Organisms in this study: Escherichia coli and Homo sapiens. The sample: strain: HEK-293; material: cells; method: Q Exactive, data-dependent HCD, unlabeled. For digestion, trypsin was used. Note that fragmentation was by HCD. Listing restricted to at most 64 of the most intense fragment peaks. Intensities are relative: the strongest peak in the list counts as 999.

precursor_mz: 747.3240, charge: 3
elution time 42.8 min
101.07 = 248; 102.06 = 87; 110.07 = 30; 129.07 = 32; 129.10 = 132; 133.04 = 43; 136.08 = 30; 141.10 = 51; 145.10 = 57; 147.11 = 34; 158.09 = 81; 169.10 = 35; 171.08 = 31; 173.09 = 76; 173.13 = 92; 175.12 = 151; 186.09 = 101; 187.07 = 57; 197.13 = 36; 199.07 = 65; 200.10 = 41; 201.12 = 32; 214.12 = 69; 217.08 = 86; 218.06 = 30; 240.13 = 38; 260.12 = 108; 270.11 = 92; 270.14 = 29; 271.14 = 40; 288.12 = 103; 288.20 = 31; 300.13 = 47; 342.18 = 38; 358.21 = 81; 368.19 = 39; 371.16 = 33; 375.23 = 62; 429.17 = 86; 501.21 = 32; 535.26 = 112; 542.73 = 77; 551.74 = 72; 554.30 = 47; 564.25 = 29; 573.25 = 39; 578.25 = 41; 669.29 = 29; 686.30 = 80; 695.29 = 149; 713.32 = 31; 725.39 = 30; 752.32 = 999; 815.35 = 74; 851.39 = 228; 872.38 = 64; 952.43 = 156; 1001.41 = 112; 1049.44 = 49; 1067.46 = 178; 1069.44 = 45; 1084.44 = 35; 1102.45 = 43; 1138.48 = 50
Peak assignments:
175.12,y1
288.20,y2
375.23,y3
535.26,y4
695.29,y5
752.32,y6
851.39,y7
952.43,y8
1067.46,y9
713.32,y13++
129.07,b1
186.09,b2
300.13,b3
429.17,b4
686.30,b6
815.35,b7
872.38,b8
1001.41,b9
501.21,b9++
1102.45,b10
551.74,b10++
358.21,y3-NH3
1049.44,y9-H2O
669.29,b6-NH3
1084.44,b10-H2O
542.73,b10-H2O++
578.25,b11-H2O++
101.07,a1
158.09,a2
145.10,internal TA-CO
173.09,internal TA
173.13,internal TV-CO
187.07,internal EG
199.07,internal DT-H2O
201.12,internal TV
217.08,internal DT
218.06,internal GC[Carbamidomethyl]
270.11,internal GET-H2O
288.12,internal GET
102.06,imm(E)
133.04,imm(C(cam))
Candidate: [Carbamidomethyl]-AGNEKEEGETADTVGC[Carbamidomethyl]C[Carbamidomethyl]SLR
P(correct): 85%
Also possible: other (confidence 15%)
Molecular formula: C86H142N28O38S2
Theoretical neutral mass: 2238.9481 Da
Explained intensity: 80%
Backbone bonds with an ion: 18 of 19
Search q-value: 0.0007
From protein: DNA topoisomerase 1 (TOP1, P11387)
Species: Homo sapiens
Order not shown by the fragments: K5-E6